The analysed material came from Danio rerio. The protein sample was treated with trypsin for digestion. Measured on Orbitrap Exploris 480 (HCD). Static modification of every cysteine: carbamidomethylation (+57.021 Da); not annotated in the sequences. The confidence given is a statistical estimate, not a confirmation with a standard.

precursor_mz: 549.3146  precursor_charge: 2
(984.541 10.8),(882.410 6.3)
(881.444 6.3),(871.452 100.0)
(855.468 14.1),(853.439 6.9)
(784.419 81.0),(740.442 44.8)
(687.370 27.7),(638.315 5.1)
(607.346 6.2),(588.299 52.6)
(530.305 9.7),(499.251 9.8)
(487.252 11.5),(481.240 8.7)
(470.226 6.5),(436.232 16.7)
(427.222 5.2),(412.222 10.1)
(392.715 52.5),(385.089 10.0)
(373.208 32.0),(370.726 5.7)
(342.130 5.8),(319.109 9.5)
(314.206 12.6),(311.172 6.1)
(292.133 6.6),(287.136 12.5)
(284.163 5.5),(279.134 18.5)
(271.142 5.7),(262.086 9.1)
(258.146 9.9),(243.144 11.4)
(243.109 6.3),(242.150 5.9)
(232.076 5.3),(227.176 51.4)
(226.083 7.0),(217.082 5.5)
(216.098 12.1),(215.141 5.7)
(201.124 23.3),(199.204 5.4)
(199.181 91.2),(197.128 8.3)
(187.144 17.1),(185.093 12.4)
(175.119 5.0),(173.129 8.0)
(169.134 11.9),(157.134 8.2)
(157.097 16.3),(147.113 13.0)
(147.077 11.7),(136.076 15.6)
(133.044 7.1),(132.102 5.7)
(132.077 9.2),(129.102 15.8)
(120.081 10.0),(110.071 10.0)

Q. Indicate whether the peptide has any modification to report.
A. No, none.

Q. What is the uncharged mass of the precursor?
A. 1096.615 Da [(m/z − 1.00728) × 2].

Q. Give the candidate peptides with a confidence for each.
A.
* LLSPVTNPEK 99%

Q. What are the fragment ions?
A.
  129.102 y1-H2O
  147.113 y1
  157.097 int. SP-CO
  169.134 int. PV-CO
  173.129 int. LS-CO
  185.093 int. SP
  197.128 int. PV
  199.181 a2
  201.124 int. LS
  216.098 int. TN
  227.176 b2
  258.146 y2-H2O
  284.163 int. SPV
  314.206 b3
  373.208 y3
  392.715 y7++
  412.222 int. PVTN
  427.222 y8-H2O++
  436.232 y8++
  470.226 y4-NH3
  487.252 y4
  588.299 y5
  638.315 int. PVTNPE
  687.370 y6
  784.419 y7
  853.439 y8-H2O
  871.452 y8
  984.541 y9